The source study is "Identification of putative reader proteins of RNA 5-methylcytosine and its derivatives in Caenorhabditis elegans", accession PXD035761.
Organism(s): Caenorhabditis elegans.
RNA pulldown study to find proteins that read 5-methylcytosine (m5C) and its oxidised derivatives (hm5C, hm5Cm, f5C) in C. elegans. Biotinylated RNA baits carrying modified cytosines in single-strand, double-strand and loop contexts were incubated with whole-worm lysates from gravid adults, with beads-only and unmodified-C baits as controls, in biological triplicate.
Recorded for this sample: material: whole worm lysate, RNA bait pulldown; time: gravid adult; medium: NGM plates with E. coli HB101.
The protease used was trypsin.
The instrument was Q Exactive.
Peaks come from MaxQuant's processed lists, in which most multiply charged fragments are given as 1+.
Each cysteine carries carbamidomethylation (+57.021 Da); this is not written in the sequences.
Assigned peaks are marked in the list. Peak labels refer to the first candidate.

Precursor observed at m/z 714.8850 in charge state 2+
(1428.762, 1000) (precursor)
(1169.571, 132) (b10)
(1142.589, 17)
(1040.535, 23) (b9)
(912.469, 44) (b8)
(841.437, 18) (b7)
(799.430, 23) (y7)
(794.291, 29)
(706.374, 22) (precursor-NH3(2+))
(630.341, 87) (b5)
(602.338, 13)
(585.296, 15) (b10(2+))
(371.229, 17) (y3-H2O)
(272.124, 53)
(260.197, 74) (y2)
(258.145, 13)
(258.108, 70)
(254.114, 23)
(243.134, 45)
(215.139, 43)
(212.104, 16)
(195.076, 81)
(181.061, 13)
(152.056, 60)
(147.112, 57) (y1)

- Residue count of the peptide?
  12 residues.

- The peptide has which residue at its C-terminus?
  The residue is lysine (K).

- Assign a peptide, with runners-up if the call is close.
  - RITCVPNAQELK: firm, 99%

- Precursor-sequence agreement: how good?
  A theoretical m/z of 714.8850 puts the error at 0.0 ppm.

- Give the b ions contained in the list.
  b5, b7, b8, b9 and b10.

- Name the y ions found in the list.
  y1, y2 and y7.

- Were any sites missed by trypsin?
  Cleavage was missed after R1, for a total of 1.